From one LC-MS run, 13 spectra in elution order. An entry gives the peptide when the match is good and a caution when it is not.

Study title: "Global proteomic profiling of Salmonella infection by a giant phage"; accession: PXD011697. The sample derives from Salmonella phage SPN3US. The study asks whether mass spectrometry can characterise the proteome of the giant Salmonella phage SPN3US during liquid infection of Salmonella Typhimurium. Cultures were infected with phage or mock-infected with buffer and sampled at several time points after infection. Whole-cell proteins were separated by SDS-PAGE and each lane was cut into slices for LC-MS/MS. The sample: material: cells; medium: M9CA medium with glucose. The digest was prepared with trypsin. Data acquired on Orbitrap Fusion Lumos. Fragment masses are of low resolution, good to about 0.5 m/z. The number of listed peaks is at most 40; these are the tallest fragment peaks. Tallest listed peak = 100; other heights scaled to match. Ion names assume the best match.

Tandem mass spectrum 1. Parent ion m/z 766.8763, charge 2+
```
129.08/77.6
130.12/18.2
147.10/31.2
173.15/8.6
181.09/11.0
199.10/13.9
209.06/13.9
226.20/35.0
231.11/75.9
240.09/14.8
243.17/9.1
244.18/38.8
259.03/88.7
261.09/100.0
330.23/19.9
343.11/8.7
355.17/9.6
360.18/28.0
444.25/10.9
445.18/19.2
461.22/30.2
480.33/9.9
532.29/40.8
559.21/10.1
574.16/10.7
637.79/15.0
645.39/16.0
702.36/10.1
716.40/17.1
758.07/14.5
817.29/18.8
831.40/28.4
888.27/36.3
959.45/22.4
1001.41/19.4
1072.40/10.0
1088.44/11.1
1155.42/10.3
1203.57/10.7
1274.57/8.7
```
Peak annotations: no ion series assigned
Proposed sequence: unassigned

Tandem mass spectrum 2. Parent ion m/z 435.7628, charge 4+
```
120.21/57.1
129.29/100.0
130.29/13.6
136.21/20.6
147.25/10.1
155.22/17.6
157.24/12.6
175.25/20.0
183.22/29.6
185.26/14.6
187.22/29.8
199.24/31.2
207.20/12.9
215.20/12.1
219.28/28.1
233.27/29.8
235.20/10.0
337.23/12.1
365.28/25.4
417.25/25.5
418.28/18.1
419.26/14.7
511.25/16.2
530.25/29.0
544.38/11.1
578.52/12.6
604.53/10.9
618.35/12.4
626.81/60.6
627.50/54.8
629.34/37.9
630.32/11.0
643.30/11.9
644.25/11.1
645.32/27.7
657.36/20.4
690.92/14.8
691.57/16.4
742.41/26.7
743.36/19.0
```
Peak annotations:
y3 +NQR: 417.25
y4 +I: 530.25
y5 +V: 629.34
y6 +I: 742.41
y10(2+): 578.52
y11(2+) +P: 626.81
y12(2+) +K: 690.92
immonium F: 120.21
y5 isotope: 630.32
Proposed sequence: VFIKPGNGK(cam)IVINQR (confidence 65%)

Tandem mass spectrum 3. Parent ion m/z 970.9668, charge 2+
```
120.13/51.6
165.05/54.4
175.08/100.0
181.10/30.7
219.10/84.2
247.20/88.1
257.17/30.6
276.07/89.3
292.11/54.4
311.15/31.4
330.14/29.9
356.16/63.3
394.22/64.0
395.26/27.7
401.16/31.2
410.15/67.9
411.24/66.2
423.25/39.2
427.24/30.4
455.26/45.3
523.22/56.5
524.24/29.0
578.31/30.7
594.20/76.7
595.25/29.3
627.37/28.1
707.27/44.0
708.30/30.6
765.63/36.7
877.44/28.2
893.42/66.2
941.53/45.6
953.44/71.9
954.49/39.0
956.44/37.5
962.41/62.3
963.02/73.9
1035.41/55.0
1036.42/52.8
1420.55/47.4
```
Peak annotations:
y1 +R: 175.08
y5: 523.22
y6 +A: 594.20
y7 +I: 707.27
y9 +GI: 877.44
y11 +GT: 1035.41
b2 +VF: 247.20
b3 +M(ox): 394.22
a2: 219.10
immonium F: 120.13
y6 isotope: 595.25
Proposed sequence: VFM(ox)QPASEGTGIIAGGAM(diox)R (confidence 85%)

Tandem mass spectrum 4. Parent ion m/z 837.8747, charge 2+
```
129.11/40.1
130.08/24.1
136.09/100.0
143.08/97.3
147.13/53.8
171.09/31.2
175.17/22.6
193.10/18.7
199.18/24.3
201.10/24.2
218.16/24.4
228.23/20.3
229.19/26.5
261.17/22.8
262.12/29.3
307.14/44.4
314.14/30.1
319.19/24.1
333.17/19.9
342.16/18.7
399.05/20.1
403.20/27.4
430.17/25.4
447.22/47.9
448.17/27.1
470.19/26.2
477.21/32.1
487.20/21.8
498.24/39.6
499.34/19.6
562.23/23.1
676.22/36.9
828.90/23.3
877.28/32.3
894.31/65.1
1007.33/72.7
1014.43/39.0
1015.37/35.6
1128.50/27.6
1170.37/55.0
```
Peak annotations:
y1 +K: 147.13
y2 +D: 262.12
y3 +A: 333.17
y4 +N: 447.22
y5 +D: 562.23
y6 +N: 676.22
y7 +W(diox): 894.31
y8 +L: 1007.33
y9 +Y: 1170.37
b2 +GL: 171.09
b3 +G: 228.23
b5 +GG: 342.16
y1-H2O: 129.11
y4-NH3: 430.17
y7-NH3: 877.28
b6-H2O: 487.20
a2: 143.08
a5: 314.14
a6: 477.21
precursor-H2O(2+): 828.90
immonium Y: 136.09
Proposed sequence: GLGGGYYLW(diox)NDNADK (confidence 90%)

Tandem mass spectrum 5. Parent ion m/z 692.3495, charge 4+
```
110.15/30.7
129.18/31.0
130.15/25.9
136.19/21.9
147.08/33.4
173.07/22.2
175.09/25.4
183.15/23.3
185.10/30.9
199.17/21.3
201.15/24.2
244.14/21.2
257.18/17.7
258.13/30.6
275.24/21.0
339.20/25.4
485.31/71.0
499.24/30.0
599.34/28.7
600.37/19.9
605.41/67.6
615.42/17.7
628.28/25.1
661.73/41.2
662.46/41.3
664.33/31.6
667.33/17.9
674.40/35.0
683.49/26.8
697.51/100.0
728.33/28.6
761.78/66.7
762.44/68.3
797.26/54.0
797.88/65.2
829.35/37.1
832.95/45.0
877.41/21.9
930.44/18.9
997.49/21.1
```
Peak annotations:
y1 +K: 147.08
y2 +Q: 275.24
y4 +PL: 485.31
y5 +N: 599.34
y6 +E: 728.33
y7 +T: 829.35
y8 +T: 930.44
b9: 997.49
b9(2+): 499.24
b11(2+) +PD: 605.41
b12(2+) +L: 661.73
b13(2+) +A: 697.51
b14(2+) +E: 761.78
b15(2+) +A: 797.88
b16(2+) +A: 832.95
y2-H2O: 257.18
y2-NH3: 258.13
a3: 244.14
immonium H: 110.15
Proposed sequence: AE(me)GHNFKAQPDLAEAAATTTENPLQK (confidence 85%)

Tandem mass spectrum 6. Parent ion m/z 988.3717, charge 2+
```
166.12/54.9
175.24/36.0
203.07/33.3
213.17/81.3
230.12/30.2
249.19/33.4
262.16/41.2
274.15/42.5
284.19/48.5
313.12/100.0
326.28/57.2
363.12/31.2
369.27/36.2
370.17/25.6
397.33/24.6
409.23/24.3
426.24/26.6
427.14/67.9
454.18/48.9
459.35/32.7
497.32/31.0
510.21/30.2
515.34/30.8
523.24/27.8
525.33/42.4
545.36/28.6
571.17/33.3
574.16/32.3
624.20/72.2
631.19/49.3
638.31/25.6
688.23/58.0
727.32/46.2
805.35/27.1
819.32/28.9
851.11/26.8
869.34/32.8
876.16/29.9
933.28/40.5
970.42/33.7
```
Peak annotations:
y2 +MM(diox): 313.12
y4 +GG: 427.14
y5 +M(ox): 574.16
y6 +G: 631.19
y7 +G: 688.23
y8 +M: 819.32
y9 +G: 876.16
y10 +G: 933.28
b2 +SD: 203.07
b3 +A: 274.15
b8: 727.32
y4-H2O: 409.23
b7-H2O: 638.31
Proposed sequence: SDAPDLGAAGGMGGMGGM(ox)GGMM(diox) (confidence 55%); or SDAPDLGAAGGMGGMGGM(ox)GGM(diox)M (confidence 35%)

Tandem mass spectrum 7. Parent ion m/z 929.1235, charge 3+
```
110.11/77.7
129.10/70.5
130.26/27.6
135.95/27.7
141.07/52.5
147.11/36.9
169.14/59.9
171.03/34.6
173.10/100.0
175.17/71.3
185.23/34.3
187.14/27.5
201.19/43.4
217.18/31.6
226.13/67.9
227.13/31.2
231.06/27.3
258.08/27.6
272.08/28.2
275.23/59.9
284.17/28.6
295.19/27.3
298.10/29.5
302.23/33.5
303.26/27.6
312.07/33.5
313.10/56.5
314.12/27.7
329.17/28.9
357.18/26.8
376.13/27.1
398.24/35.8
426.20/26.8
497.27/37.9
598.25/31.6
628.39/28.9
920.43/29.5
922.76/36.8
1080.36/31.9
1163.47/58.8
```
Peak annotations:
y1 +K: 147.11
y2 +K: 275.23
y10: 1163.47
y20(2+): 1080.36
b2 +SL: 201.19
b3 +P: 298.10
b5 +AG: 426.20
y1-H2O: 129.10
y2-NH3: 258.08
a2: 173.10
immonium H: 110.11
Proposed sequence: SLPAGSLAMIVGGHSQDPVC(cam)MASENKK as its M+1 isotope (confidence 90%)

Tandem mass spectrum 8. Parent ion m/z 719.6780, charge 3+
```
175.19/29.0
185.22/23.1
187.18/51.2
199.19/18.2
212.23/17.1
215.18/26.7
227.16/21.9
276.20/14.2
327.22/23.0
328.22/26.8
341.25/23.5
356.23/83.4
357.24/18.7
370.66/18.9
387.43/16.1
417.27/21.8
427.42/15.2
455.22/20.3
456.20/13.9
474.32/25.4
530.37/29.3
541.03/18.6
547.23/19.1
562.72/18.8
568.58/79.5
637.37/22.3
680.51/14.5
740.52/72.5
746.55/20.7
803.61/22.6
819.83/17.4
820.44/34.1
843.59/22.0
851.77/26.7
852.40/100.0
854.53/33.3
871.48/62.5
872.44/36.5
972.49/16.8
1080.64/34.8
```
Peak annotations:
y1 +R: 175.19
y3 +VL: 387.43
y4 +S: 474.32
y5 +Y: 637.37
y7 +PH: 871.48
y8 +T: 972.49
y10(3+) +M(ox)E: 417.27
y12(2+) +DQ: 746.55
y13(2+) +N: 803.61
y14(2+) +P: 851.77
y14(3+): 568.58
b3 +C(pyrocam)VI: 356.23
b4 +V: 455.22
a2: 215.18
a3: 328.22
b3 isotope: 357.24
y7 isotope: 872.44
Proposed sequence: C(pyrocam)VIVPNDQM(ox)ETPHYSVLR (confidence 70%)

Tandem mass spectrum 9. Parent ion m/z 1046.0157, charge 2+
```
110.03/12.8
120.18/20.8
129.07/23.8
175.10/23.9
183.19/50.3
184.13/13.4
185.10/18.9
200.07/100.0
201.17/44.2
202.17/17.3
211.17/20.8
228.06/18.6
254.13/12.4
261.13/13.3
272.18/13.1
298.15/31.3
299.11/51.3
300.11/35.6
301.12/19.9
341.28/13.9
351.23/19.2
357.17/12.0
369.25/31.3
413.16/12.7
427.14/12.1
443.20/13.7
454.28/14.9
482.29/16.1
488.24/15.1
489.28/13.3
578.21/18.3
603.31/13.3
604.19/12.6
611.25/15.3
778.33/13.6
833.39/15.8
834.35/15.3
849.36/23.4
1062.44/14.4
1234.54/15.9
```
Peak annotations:
y1 +R: 175.10
y5: 578.21
y7 +AQ(deam): 778.33
y8 +A: 849.36
y10 +NV: 1062.44
y12 +GD: 1234.54
Proposed sequence: FVPLSALEGDNVAAQ(deam)SANMR (confidence 85%)

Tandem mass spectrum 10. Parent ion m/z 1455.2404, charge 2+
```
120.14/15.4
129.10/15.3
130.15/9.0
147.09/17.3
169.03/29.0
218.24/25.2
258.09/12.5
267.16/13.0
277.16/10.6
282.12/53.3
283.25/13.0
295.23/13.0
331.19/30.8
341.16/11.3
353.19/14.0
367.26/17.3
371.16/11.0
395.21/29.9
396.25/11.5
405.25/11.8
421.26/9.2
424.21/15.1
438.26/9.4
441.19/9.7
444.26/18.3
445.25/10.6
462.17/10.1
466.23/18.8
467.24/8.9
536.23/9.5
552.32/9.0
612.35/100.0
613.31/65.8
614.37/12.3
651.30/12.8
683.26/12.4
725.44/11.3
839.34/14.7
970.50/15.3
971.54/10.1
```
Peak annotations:
y1 +K: 147.09
y2 +A: 218.24
y3 +L: 331.19
y4 +L: 444.26
y6 +PA: 612.35
y7 +I: 725.44
y10 +GST: 970.50
b2 +FF: 295.23
b3 +E: 424.21
b4 +Q: 552.32
b5 +M: 683.26
b7 +GV: 839.34
y1-H2O: 129.10
b2-H2O: 277.16
a2: 267.16
y10 isotope: 971.54
Proposed sequence: FFEQMGVPTHLSDYGLDGSTIPALLAK as its M+2 isotope (confidence 90%)

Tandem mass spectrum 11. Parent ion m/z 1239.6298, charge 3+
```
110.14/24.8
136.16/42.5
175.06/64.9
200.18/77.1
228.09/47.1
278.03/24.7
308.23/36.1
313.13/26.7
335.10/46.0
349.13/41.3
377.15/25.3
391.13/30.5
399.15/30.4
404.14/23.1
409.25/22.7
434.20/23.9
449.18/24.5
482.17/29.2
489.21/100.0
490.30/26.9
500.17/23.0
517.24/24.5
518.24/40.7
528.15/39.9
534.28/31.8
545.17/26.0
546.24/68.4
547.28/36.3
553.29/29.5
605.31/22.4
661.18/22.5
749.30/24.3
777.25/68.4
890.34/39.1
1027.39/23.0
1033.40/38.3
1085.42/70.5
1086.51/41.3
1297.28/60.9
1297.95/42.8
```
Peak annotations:
y1 +R: 175.06
y3 +WQ: 489.21
y9: 1085.42
y22(2+): 1297.28
b2 +NI: 228.09
b4 +NG: 399.15
b6 +YV: 661.18
b5-NH3: 545.17
a2: 200.18
immonium H: 110.14
immonium Y: 136.16
y3 isotope: 490.30
y9 isotope: 1086.51
Proposed sequence: NINGYVYNAIPPITHPNFEVVNYPATVLDWQR as its M+2 isotope (confidence 20%); or NINGYVYNAIPPITHPNFEVVNYPATVLDWQ(deam)R as its M+1 isotope (confidence 15%); or NINGYVYN(deam)AIPPITHPNFEVVNYPATVLDWQR as its M+1 isotope (confidence 10%)

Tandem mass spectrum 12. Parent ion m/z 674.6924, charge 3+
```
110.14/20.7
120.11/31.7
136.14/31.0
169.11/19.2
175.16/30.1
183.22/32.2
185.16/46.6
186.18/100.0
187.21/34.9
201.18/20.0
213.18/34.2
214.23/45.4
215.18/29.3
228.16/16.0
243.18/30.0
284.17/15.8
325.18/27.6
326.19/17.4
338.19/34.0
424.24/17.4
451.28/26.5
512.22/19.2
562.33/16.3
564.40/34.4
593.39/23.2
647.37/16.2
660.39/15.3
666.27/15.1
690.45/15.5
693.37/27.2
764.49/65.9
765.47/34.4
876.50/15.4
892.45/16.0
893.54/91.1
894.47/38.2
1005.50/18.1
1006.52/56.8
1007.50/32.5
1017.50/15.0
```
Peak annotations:
y1 +R: 175.16
y2 +Y: 338.19
y3 +L: 451.28
y4 +L: 564.40
y5 +E: 693.37
y6 +A: 764.49
y7 +Q(deam): 893.54
y8 +L: 1006.52
b2 +NV: 214.23
b5 +YTD: 593.39
b6 +P: 690.45
y7-NH3: 876.50
a2: 186.18
immonium Y: 136.14
y6 isotope: 765.47
y7 isotope: 894.47
y8 isotope: 1007.50
Proposed sequence: NVYTDPLNVLQ(deam)AELLYR (confidence 30%); or NVYTDPLN(deam)VLQAELLYR (confidence 5%)

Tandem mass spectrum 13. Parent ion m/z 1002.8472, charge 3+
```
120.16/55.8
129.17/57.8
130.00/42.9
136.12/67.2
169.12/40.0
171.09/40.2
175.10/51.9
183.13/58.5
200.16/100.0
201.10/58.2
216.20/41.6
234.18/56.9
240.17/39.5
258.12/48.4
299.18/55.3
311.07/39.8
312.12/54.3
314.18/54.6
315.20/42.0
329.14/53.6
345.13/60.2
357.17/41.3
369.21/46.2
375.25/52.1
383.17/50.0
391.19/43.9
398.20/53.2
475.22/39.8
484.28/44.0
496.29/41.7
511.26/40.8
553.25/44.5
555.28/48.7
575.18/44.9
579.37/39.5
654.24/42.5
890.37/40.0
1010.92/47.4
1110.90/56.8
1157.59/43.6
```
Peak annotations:
y1 +R: 175.10
y14(2+): 890.37
y16(2+) +LE: 1010.92
y18(2+) +AE: 1110.90
b2 +EQ: 258.12
b3 +V: 357.17
a3: 329.14
immonium Y: 136.12
Proposed sequence: EQVATQKAELEEKQSQQQTLLYEQR as its M+1 isotope (confidence 45%)